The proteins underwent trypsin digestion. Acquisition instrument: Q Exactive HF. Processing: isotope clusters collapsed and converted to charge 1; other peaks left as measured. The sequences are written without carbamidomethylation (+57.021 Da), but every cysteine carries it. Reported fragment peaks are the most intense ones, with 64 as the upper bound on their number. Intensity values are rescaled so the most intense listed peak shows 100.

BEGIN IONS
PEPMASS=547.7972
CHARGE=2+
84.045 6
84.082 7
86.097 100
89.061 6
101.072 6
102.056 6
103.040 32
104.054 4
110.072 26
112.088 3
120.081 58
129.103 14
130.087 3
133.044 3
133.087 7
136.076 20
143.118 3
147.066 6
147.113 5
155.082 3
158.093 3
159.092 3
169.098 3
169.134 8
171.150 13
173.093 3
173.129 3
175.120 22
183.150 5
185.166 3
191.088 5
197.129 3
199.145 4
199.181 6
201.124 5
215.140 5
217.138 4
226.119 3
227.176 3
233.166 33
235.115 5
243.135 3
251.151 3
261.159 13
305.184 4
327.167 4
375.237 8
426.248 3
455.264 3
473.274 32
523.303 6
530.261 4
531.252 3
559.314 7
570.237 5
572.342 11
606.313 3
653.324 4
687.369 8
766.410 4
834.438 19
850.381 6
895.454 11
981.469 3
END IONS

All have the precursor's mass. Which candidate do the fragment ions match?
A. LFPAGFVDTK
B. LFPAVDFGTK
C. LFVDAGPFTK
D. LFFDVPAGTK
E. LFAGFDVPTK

Which one? D, LFFDVPAGTK. Matches (b and y ions) = 3 for A, 4 for B, 3 for C, 7 for D and 4 for E.

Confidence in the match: near certain, 99%
Fragment annotation:
mz,ion
84.082,Imm-K-NH3
86.097,Imm-L/I
120.081,Imm-F
129.103,y1-H2O
130.087,y1-NH3
147.113,y1
169.098,int PA
169.134,int VP-CO
197.129,int VP
226.119,int PAG
233.166,a2
261.159,b2
305.184,y3
327.167,int PAGT
455.264,y5-H2O
473.274,y5
572.342,y6
687.369,y7
834.438,y8